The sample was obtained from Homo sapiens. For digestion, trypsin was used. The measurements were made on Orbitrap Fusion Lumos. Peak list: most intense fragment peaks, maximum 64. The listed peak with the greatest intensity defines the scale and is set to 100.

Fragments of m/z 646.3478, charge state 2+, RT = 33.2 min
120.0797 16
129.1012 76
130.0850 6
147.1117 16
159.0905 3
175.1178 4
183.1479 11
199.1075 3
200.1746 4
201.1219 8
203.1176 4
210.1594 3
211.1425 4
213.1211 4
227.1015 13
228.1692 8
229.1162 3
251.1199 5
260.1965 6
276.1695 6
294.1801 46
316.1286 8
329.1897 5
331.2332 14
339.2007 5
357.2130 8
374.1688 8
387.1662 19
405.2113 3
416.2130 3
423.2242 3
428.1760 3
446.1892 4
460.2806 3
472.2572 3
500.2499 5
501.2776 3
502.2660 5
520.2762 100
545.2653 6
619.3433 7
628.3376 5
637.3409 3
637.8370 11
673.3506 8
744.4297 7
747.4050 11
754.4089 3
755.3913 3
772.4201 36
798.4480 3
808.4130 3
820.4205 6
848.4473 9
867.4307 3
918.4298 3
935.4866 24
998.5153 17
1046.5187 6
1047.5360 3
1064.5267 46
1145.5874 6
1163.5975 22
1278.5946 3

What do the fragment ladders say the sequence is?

For the precursor at m/z 646.3478 in charge state 2+, the neutral mass is 1290.681 Da.

y ions in order from the C-terminus, measured from water plus a proton (19.018):
y1 147.1117: +128.0939 = K
y2 294.1801: +147.0684 = F
y3 423.2242: +129.0441 = E
y4 520.2762: +97.0520 = P
y5 619.3433: +99.0671 = V
y? 747.4050: +128.0617 = a gap, perhaps Q, or A + G
y? 848.4473: +101.0423 = T
y? 935.4866: +87.0393 = S
y? 1064.5267: +129.0401 = E
y? 1163.5975: +99.0708 = V
Beyond the last y ion, up to the whole peptide (MH+): 128.09 = K

b ions: N-terminus first, starting mass one proton (1.007):
b2 228.1692: +227.1619 = a gap, perhaps K + V
b3 357.2130: +129.0438 = E
b? 673.3506: +316.1376 = a gap, perhaps C(+57.02) + R
b? 772.4201: +99.0695 = V
b? 998.5153: +226.0952 = a gap, perhaps E + P
b? 1145.5874: +147.0721 = F
From the final b ion to the whole peptide (MH+ minus water): 128.09 = K

Sequence with mass gaps: KVEST(128.0617 Da)VPEFK.

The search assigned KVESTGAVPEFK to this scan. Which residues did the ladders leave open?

Gap 128.0617 -> GA (128.059)
Peptide mass: 1290.682 Da (calculated).

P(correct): 99%
Fragment ions: imm(F) at 120.0797; y1-H2O at 129.1012; y1-NH3 at 130.0850; y1 at 147.1117; int(PE-CO) at 199.1075; a2 at 200.1746; int(VE-CO) at 201.1219; b2-H2O at 210.1594; b2-NH3 at 211.1425; int(PE) at 227.1015; b2 at 228.1692; int(VE) at 229.1162; y2-H2O at 276.1695; y2 at 294.1801; b3-H2O at 339.2007; b3 at 357.2130; int(PEF) at 374.1688; y3-H2O at 405.2113; y8-NH3^2+ at 416.2130; y3 at 423.2242; y4-H2O at 502.2660; y4 at 520.2762; y5 at 619.3433; parent-H2O^2+ at 637.3409; parent-NH3^2+ at 637.8370; b7 at 673.3506; a8 at 744.4297; y7 at 747.4050; b8-H2O at 754.4089; b8-NH3 at 755.3913; b8 at 772.4201; y8 at 848.4473; y9 at 935.4866; b10 at 998.5153; y10-H2O at 1046.5187; y10 at 1064.5267; b11 at 1145.5874; y11 at 1163.5975